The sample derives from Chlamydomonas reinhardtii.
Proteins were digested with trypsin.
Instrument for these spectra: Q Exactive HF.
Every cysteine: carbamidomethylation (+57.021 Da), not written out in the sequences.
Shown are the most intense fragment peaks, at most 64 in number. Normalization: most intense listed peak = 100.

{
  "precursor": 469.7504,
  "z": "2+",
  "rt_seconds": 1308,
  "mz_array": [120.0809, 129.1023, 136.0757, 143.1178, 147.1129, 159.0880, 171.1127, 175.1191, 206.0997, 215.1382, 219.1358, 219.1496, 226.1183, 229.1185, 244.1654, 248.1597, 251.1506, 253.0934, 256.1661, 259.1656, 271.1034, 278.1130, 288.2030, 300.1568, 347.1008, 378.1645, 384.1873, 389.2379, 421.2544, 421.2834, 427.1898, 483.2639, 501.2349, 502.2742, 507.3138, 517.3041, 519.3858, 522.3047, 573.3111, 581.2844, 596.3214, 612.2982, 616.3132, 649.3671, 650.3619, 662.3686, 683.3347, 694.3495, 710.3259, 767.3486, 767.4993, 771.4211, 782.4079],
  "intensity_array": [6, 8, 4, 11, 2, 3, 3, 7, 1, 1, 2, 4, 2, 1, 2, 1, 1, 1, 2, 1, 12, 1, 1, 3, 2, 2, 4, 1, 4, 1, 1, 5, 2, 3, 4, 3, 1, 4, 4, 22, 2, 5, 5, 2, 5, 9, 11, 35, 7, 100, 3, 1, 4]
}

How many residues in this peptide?
9 amino acid residues.

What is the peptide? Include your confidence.
GVVAEVIHD
Confidence in the match: very strong

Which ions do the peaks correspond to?
a2 at 129.1023, y2-H2O at 253.0934, b3 at 256.1661, y2 at 271.1034, y3 at 384.1873, y5 at 612.2982, y6 at 683.3347, y7 at 782.4079

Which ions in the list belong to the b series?
b3.

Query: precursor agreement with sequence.
Using the theoretical m/z of 469.7507, one obtains an error of -0.7 ppm.

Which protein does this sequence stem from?
Uncharacterized protein (CHLRE_12g535851v5, A0A2K3D552), residues 71 to 79.

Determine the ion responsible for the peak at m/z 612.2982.
The signal at m/z 612.2982 corresponds to y5, namely the last 5 residues (EVIHD), charge 1+.